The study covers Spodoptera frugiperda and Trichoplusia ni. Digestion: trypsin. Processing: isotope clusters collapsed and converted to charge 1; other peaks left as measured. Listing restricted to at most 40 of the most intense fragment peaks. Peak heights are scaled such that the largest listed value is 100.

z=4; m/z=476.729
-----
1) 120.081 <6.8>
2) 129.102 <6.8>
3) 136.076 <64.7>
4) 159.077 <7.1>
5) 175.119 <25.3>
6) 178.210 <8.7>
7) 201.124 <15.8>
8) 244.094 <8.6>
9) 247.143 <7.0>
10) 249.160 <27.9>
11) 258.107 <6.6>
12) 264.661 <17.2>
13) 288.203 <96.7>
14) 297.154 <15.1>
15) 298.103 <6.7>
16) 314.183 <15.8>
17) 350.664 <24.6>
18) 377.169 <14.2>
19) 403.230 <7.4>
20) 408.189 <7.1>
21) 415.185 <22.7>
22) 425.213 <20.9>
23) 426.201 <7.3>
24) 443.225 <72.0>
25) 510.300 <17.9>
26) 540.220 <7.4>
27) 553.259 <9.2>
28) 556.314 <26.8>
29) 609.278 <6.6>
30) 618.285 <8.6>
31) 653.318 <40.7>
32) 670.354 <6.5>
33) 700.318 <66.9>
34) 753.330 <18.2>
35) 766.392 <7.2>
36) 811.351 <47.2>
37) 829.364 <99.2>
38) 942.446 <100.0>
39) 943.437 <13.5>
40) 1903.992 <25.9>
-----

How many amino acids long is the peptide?
15 residues long.

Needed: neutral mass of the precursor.
The m/z less the proton mass (1.00728), all multiplied by 4, is 1902.887 Da.

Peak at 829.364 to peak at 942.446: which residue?
The residue matching the gap of 113.082 is leucine or isoleucine (L/I), residue mass 113.084.

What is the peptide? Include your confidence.
KGQEINEYIEC[+57.0215]HDIR
P(correct): 0.99
Could also be: nothing close

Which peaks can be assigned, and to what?
136.076 is immonium Y | 175.119 is y1 | 244.094 is NE internal | 258.107 is QE internal | 288.203 is y2 | 297.154 is b3-NH3 | 314.183 is b3 | 350.664 is y5²⁺ | 403.230 is y3 | 415.185 is y6²⁺ | 425.213 is b4-H2O | 426.201 is b4-NH3 | 443.225 is b4 | 540.220 is IEC[+57.0215]H internal | 553.259 is y8²⁺ | 556.314 is b5 | 670.354 is b6 | 700.318 is y5 | 811.351 is y6-H2O | 829.364 is y6 | 942.446 is y7

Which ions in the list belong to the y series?
y1, y2, y3, y5, y6, y7 and y8.

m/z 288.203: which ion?
You are looking at y2 at m/z 288.203, which corresponds to the last 2 residues (IR), charge 1+.

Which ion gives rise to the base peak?
m/z 942.446: y7, the last 7 residues (IECHDIR), charge 1+.

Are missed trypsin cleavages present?
1 found, after K1.